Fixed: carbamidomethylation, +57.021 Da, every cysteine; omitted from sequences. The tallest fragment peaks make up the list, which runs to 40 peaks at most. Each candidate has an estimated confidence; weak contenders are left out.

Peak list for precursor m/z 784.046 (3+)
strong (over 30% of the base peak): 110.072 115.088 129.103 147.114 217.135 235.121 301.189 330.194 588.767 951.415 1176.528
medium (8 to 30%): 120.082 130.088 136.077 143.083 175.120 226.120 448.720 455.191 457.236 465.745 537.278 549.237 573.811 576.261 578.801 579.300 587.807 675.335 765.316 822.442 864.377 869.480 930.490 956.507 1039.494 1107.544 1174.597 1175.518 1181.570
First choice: HPLKPDNQPFPQ[Deamidated]SVSESCPGK (high)
Chemical formula: C102H156N28O34S
Theoretical neutral mass: 2349.1059 Da
Explained intensity: 62%
Backbone bonds with an ion: 5 of 20
Precursor neutral mass: 2349.116 Da
Order not shown by the fragments: H1-P2, L3-Q8, P9-F10, P11-C18, P19-G20
Ion assignments:
1176.528: y11
110.072: imm(H)
588.767: y11^2
301.189: y3
235.121: b2
129.103: y1-18
147.114: y1
330.194: b3-18
226.120: internal QP
579.300: b10-17^2
587.807: b10^2
120.082: imm(F)
457.236: b8-17^2
130.088: y1-17
930.490: b8
578.801: b10-18^2
455.191: internal PDNQ
465.745: b8^2
1174.597: b10

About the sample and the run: The sample material stems from Homo sapiens. Sample conditions: method: Q Exactive, LC-MS/MS. For digestion, trypsin was used. Note that fragmentation was by HCD.